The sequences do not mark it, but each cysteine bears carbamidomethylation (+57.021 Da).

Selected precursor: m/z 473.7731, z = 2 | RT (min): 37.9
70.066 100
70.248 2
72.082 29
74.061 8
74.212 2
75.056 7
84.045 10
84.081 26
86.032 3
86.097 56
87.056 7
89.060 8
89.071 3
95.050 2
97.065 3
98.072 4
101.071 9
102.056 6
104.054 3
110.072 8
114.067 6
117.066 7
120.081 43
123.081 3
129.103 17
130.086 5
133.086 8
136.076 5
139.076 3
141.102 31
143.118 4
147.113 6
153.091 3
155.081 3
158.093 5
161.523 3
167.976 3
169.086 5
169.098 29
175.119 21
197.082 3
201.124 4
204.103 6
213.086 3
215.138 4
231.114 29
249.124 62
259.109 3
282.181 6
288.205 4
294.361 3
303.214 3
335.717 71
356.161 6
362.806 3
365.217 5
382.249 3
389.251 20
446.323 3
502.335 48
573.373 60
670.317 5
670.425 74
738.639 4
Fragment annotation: Imm-P at 70.066, Imm-T at 74.061, Imm-E-H2O at 84.045, Imm-L/I at 86.097, a1 at 102.056, Imm-F at 120.081, int PA-CO at 141.102, y1-NH3 at 158.093, int PA at 169.098, y1 at 175.119, int LT at 215.138, a2 at 249.124, b2-H2O at 259.109, int PAL at 282.181, y2 at 288.205, y6^2 at 335.717, b3-H2O at 356.161, y3 at 389.251, y4 at 502.335, y5 at 573.373, y6 at 670.425
Potential peptides:
1. EFPALTLR	99%
Formula: C44H71N11O12
Calculated monoisotopic mass: 945.5284 Da
Error: +3.5 ppm
Backbone bonds with an ion: 6 of 7
Taxon: Anaerostipes caccae
Residues whose order the peaks leave open: E1-F2

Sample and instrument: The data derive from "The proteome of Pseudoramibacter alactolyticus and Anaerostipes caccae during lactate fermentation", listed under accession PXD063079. Organisms in this study: Anaerostipes caccae and Pseudoramibacter alactolyticus. Sample details: material: cells; time: mid-exponential phase. Enzymatic digestion was performed using trypsin. Fragmentation by HCD; spectra measured on Q Exactive.